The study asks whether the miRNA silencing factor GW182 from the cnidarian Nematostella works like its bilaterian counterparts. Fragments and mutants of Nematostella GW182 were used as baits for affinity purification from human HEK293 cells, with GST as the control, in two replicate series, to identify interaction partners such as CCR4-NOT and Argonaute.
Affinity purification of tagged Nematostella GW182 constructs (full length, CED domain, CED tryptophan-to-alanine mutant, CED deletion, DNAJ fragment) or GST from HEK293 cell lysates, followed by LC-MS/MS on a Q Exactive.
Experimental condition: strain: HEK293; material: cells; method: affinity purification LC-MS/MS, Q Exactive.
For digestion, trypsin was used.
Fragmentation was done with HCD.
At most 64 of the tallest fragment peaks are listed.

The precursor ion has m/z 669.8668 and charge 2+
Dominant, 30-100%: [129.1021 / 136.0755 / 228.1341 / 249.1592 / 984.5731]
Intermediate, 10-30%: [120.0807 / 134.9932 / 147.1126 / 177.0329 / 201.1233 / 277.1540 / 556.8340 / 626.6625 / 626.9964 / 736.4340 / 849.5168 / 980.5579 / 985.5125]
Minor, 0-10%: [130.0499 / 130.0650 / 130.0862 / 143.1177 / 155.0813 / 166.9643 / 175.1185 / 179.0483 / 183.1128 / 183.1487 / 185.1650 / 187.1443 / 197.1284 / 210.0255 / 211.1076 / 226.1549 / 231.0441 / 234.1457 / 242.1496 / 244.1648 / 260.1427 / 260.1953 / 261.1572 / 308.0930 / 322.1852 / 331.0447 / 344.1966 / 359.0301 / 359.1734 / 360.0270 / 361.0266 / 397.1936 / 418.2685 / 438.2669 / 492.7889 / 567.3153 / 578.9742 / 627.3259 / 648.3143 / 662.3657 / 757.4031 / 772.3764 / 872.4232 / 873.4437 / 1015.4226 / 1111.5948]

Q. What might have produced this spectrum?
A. INMMLANLYKK [secure]

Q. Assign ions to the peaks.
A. y1-H2O 129.1021 | Imm-Y 136.0755 | b2 228.1341 | y1 147.1126 | y8 980.5579 | y7 849.5168 | y6 736.4340 | y9 1111.5948 | b3 359.1734 | b2-NH3 211.1076 | y1-NH3 130.0862 | y3 438.2669